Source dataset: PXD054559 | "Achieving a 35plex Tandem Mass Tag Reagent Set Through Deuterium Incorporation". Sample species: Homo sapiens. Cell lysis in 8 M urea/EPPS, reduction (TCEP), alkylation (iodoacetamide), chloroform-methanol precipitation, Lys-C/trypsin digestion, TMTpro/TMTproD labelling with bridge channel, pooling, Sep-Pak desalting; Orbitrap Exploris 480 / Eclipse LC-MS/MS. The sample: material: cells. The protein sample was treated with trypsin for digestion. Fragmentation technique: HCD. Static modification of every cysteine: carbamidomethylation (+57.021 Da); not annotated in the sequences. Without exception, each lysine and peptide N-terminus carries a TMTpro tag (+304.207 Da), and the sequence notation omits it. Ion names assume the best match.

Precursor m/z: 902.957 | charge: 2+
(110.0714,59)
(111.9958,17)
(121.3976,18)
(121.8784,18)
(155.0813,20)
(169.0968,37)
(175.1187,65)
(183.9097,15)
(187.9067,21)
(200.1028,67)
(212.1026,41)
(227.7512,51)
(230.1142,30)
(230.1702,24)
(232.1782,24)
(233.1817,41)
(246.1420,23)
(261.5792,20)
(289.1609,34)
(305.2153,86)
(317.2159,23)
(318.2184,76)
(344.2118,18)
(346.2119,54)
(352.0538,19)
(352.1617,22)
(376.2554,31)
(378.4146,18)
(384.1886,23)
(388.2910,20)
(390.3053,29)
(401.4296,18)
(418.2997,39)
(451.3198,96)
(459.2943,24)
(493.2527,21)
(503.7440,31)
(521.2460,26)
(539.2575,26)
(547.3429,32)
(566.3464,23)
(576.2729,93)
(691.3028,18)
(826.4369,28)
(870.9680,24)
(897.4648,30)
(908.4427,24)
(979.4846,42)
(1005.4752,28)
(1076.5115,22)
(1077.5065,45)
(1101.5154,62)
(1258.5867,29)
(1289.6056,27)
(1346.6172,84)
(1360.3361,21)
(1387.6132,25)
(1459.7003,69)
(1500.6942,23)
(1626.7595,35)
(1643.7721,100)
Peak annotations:
m/z 451.3198: y1
m/z 566.3464: y2
m/z 826.4369: y4
m/z 897.4648: y5
m/z 1258.5867: y9
m/z 1387.6132: y10
m/z 418.2997: b1
m/z 547.3429: b2
m/z 908.4427: b6
m/z 979.4846: b7
m/z 390.3053: a1
m/z 305.2153: tag ion
Match: LECGGSAMEDK (confidence 99%)
Modified residues: only the fixed ones
Formula: C62[13C]14H127N15[15N]4O26S2
Calculated mass: 1803.8992 Da
Bonds covered: 6 of 10
From protein: Retinaldehyde dehydrogenase 3 (ALDH1A3, P47895)
Location: 379-389
Precursor neutral mass: 1803.899 Da